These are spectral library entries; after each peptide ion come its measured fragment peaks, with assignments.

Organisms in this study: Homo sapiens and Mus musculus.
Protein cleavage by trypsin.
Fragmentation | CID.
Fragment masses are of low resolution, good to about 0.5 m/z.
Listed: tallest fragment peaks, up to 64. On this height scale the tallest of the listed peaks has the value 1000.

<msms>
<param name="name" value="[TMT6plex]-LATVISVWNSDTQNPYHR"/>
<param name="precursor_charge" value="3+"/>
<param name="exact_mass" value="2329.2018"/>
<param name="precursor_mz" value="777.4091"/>
<mzs>230.1 301.3 312.1 329.3 398.7 458.3 459.2 498.7 515.4 516.4 550.3 559.3 572.3 598.3 614.5 616.9 622.8 644.4 651.2 668.3 686.3 688.4 700.9 709.0 709.7 727.4 728.5 744.3 747.9 750.1 759.0 760.0 762.3 765.9 766.9 796.4 797.6 814.1 814.8 815.6 837.3 870.9 886.2 895.6 913.6 915.3 977.8 1001.4 1002.2 1050.8 1055.2 1078.1 1079.1 1087.7 1088.5 1089.4 1098.8 1099.7 1100.7 1118.4 1231.6 1232.5 1398.6 1417.6</mzs>
<intensities>122 127 81 258 192 276 74 75 100 71 125 75 433 69 86 134 73 79 82 77 216 112 122 129 138 269 107 105 77 159 77 157 98 160 88 133 158 83 178 166 87 76 105 228 156 92 76 928 1000 80 91 94 226 201 207 112 109 190 71 123 105 112 67 217</intensities>
<label>"" "" "y2" "" "" "y3-NH3 or y7^2+" "" "" "b3" "" "y9-H2O^2+ or b8^2+" "y9^2+" "y4" "b9-H2O^2+" "b4" "" "" "" "b10^2+" "y5-H2O" "y5" "" "" "" "" "b5" "b5 isotope" "" "" "b12-H2O^2+ or y12-H2O^2+" "" "" "" "" "" "y6-H2O or b6-H2O" "" "" "" "" "" "b14-H2O^2+" "" "b7-H2O" "b7" "y7" "" "b16-H2O^2+" "" "" "" "" "" "" "" "" "" "b8" "b8 isotope" "" "y10" "" "b11-NH3" "y11"</label>
</msms>
Conf.: near certain

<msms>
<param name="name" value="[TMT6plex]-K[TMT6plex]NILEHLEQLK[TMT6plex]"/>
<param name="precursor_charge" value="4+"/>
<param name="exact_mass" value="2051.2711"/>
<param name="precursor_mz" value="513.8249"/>
<mzs>197.1 242.9 300.3 309.6 344.4 345.2 361.4 367.3 375.6 376.3 377.5 383.3 392.4 393.6 398.8 421.9 426.6 431.6 436.4 454.3 455.9 466.2 469.9 478.1 479.4 480.5 485.6 489.4 490.4 496.4 498.8 502.0 505.1 506.6 522.1 528.7 529.4 544.1 550.3 553.9 559.7 575.2 583.5 588.4 597.4 600.2 614.5 617.4 618.3 631.9 632.5 633.1 639.4 651.7 653.8 654.5 662.3 683.0 687.2 688.3 718.3 728.3 746.4 818.6</mzs>
<intensities>36 51 49 44 43 40 52 38 36 477 44 62 36 52 377 90 54 48 173 53 161 51 51 52 934 34 153 309 161 39 68 124 128 60 604 405 190 42 47 88 203 38 89 35 1000 55 52 397 59 75 53 54 39 35 176 74 34 73 92 37 212 58 199 61</intensities>
<label>"" "" "" "" "" "" "" "" "" "y1" "y1 isotope" "" "" "" "b6^3+" "" "" "" "b7^3+" "" "" "" "" "" "b8^3+" "" "" "y2" "" "" "y6^2+" "" "" "" "b9^3+" "b5^2+" "" "" "" "" "" "" "" "" "b6^2+" "" "" "y3" "y3 isotope" "" "" "" "" "" "b7^2+" "" "" "" "" "" "b8^2+" "" "y4" ""</label>
</msms>
Conf.: near certain